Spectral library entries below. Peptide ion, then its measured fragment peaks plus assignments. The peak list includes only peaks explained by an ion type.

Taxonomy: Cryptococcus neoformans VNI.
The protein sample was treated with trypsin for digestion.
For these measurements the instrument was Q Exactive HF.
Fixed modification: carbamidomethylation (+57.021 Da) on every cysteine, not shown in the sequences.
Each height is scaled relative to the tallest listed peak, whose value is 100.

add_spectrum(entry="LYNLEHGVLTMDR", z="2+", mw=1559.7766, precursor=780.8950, data={72.0812: (32, "imm. V"), 84.0444: (8, "imm. E-18"), 86.0967: (61, "imm. L/I"), 87.0554: (24, "imm. N"), 102.0550: (8, "imm. E"), 110.0711: (11, "imm. H"), 136.0750: (20, "imm. Y"), 175.1186: (100, "y1"), 195.0872: (59, "HG internal"), 200.1389: (9, "NL-28 internal"), 213.1578: (7, "VL internal"), 228.1333: (13, "NL internal"), 249.1589: (40, "a2"), 277.1533: (27, "b2"), 290.1441: (10, "y2"), 324.1294: (45, "EHG internal"), 357.1740: (12, "NLE internal"), 391.1961: (95, "b3"), 421.1841: (8, "y3"), 437.2114: (20, "LEHG internal"), 464.7349: (11, "y8^2"), 476.2866: (10, "a4"), 504.2766: (23, "b4"), 522.2305: (22, "y4"), 605.3302: (8, "a5"), 633.3187: (18, "b5"), 635.3159: (29, "y5"), 642.8201: (27, "y11^2"), 724.3472: (13, "y12^2"), 742.3849: (13, "a6"), 770.3794: (10, "b6"), 771.8802: (12, "precursor-18^2"), 772.3792: (20, "precursor-17^2"), 791.4041: (34, "y7"), 928.4608: (15, "y8")})
Probability: 99%